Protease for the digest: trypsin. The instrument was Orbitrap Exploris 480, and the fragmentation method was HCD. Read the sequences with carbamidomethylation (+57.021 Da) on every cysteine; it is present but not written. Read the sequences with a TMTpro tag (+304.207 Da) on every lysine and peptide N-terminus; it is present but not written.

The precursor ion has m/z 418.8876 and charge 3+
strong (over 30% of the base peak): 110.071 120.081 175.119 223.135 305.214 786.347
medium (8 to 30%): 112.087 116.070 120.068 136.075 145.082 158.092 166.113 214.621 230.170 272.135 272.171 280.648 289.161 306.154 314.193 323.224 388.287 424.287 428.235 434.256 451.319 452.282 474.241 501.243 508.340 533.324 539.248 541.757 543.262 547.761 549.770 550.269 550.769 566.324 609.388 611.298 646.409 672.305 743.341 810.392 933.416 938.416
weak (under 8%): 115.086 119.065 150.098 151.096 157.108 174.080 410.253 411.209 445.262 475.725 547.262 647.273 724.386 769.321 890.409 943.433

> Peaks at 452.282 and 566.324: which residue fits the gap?
Taking the difference yields 114.042, in agreement with asparagine (N), residue mass 114.043.

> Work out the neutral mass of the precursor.
Multiplying (m/z − 1.00728) by 3 gives a neutral mass of 1253.641 Da.

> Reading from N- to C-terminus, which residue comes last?
Arginine (R)

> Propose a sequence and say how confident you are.
- FNEN[+0.9840]NRR [99%]

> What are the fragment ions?
| m/z | ion |
|---|---|
| 175.12 | y1 |
| 223.14 | y3(2+) |
| 120.08 | F immonium |
| 305.21 | tag ion |
| 786.35 | y6-17 |
| 452.28 | b1 |
| 112.09 | R-17 immonium |
| 428.24 | y3-17 |
| 166.11 | y2(2+) |
| 543.26 | y4-17 |
| 158.09 | y1-17 |
| 566.32 | b2 |
| 672.31 | y5-17 |
| 280.65 | y4(2+) |
| 810.39 | b4 |
| 214.62 | y3-17(2+) |
| 314.19 | y2-17 |
| 424.29 | a1 |
| 272.14 | y4-17(2+) |
| 445.26 | y3 |
| 157.11 | y1-18 |

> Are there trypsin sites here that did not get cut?
Number missed: 1, directly after R6.

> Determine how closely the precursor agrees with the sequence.
From the calculated m/z, 418.8885, an error of -2.2 ppm follows.

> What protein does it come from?
Galectin-3 (LGALS3, P17931), residues 163 to 169.